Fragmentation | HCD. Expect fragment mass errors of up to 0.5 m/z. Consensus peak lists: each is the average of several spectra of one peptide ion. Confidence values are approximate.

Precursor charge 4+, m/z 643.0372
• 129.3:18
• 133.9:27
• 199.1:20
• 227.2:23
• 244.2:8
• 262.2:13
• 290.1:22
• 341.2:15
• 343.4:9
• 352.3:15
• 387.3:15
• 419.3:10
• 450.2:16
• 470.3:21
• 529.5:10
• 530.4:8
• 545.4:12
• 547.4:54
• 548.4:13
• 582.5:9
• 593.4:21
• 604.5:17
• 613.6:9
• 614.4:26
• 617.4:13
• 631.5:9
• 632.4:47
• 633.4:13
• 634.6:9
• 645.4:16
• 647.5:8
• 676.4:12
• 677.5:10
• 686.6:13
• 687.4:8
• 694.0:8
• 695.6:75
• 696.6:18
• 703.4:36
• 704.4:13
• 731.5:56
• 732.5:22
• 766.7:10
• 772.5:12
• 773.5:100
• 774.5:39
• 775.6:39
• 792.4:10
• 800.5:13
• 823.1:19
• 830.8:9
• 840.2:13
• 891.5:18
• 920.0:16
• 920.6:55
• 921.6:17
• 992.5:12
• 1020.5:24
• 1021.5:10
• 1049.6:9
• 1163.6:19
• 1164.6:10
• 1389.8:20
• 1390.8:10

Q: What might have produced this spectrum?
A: LRDC[+57.0215]SVC[+57.0215]EC[+57.0215]PENEFPEPFRK (99%)

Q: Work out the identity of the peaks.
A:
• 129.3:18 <n/a>
• 133.9:27 <n/a>
• 199.1:20 <n/a>
• 227.2:23 <n/a>
• 244.2:8 <n/a>
• 262.2:13 <n/a>
• 290.1:22 <n/a>
• 341.2:15 <n/a>
• 343.4:9 <n/a>
• 352.3:15 <n/a>
• 387.3:15 <y6(2+)>
• 419.3:10 <n/a>
• 450.2:16 <y3>
• 470.3:21 <n/a>
• 529.5:10 <y4-H2O>
• 530.4:8 <n/a>
• 545.4:12 <b4>
• 547.4:54 <y4>
• 548.4:13 <y4 M+1>
• 582.5:9 <y9(2+)>
• 593.4:21 <n/a>
• 604.5:17 <n/a>
• 613.6:9 <n/a>
• 614.4:26 <b5-H2O>
• 617.4:13 <n/a>
• 631.5:9 <n/a>
• 632.4:47 <b5>
• 633.4:13 <b5 M+1>
• 634.6:9 <n/a>
• 645.4:16 <n/a>
• 647.5:8 <n/a>
• 676.4:12 <y5>
• 677.5:10 <n/a>
• 686.6:13 <n/a>
• 687.4:8 <n/a>
• 694.0:8 <n/a>
• 695.6:75 <y11(2+)>
• 696.6:18 <n/a>
• 703.4:36 <a6 or b11(2+)>
• 704.4:13 <n/a>
• 731.5:56 <b6>
• 732.5:22 <b6 M+1>
• 766.7:10 <n/a>
• 772.5:12 <n/a>
• 773.5:100 <y6>
• 774.5:39 <y6 M+1>
• 775.6:39 <n/a>
• 792.4:10 <n/a>
• 800.5:13 <n/a>
• 823.1:19 <n/a>
• 830.8:9 <n/a>
• 840.2:13 <y13(2+)>
• 891.5:18 <b7>
• 920.0:16 <y14(2+)>
• 920.6:55 <y7>
• 921.6:17 <y7 M+1>
• 992.5:12 <a8>
• 1020.5:24 <b8>
• 1021.5:10 <b8 M+1>
• 1049.6:9 <y8>
• 1163.6:19 <y9>
• 1164.6:10 <y9 M+1>
• 1389.8:20 <y11>
• 1390.8:10 <y11 M+1>

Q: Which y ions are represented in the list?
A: y3, y4, y5, y6, y7, y8, y9, y11, y13 and y14.

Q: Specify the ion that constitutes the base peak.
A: m/z 773.5 is due to y6, that is, the last 6 residues (PEPFRK), charge 1+.

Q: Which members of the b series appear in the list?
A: b4, b5, b6, b7 and b8.

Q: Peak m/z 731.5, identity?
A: The ion b6 gives the peak at m/z 731.5; it corresponds to the first 6 residues (LRDCSV), charge 1+.